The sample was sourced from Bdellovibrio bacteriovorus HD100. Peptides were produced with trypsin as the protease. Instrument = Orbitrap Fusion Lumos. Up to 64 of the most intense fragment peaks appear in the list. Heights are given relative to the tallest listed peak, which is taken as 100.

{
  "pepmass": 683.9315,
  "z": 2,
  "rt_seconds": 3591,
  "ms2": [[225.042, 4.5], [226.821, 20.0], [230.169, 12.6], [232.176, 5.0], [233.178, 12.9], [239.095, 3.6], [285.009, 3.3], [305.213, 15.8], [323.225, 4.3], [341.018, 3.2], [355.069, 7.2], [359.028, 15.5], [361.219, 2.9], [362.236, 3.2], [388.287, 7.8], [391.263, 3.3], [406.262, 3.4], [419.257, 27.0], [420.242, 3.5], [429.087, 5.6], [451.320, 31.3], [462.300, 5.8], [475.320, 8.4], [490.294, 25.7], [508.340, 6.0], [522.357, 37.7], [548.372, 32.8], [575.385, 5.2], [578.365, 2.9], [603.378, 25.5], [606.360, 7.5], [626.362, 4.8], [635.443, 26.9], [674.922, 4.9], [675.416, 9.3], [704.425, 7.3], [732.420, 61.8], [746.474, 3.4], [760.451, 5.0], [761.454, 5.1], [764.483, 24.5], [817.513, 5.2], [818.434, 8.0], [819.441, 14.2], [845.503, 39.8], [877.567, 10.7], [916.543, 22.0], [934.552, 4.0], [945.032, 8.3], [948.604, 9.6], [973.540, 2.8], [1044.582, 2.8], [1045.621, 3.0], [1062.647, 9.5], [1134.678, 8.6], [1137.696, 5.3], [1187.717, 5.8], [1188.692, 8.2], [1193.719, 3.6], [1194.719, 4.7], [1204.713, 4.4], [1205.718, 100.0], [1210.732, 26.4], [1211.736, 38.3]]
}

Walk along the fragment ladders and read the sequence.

Neutral precursor mass: 1365.848 Da, from m/z 683.9315 at charge 2+.

y series (read from the C-terminus; start 19.018, water plus a proton):
y1 451.320: +432.302 = K(+304.21)
y2 522.357: +71.037 = A
y3 635.443: +113.086 = L/I
y4 764.483: +129.040 = E
y5 877.567: +113.084 = L/I
y6 948.604: +71.037 = A
Step from the last y ion to MH+: 418.25 = N with the terminal +304.21

Starting from a proton (1.007), the b series reads from the N-terminus:
b1 419.257: +418.250 = N with the terminal +304.21
b2 490.294: +71.037 = A
b3 603.378: +113.084 = L/I
b4 732.420: +129.042 = E
b5 845.503: +113.083 = L/I
b6 916.543: +71.040 = A
Remaining mass between the last b ion and MH+ - H2O: 432.30 = K(+304.21)

Record: peptide [TMTpro]-NALEIAK[TMTpro], matched; mass 1365.848 Da, calculated. Caveat: nothing in these steps tells L from I.

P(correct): 0.99
Annotated peaks:
| m/z | ion |
|---|---|
| 305.213 | whole tag |
| 391.263 | a1 |
| 419.257 | b1 |
| 451.320 | y1 |
| 462.300 | a2 |
| 490.294 | b2 |
| 522.357 | y2 |
| 575.385 | a3 |
| 603.378 | b3 |
| 635.443 | y3 |
| 674.922 | parent-H2O++ |
| 675.416 | parent-NH3++ |
| 704.425 | a4 |
| 732.420 | b4 |
| 746.474 | y4-H2O |
| 764.483 | y4 |
| 817.513 | a5 |
| 845.503 | b5 |
| 877.567 | y5 |
| 916.543 | b6 |
| 948.604 | y6 |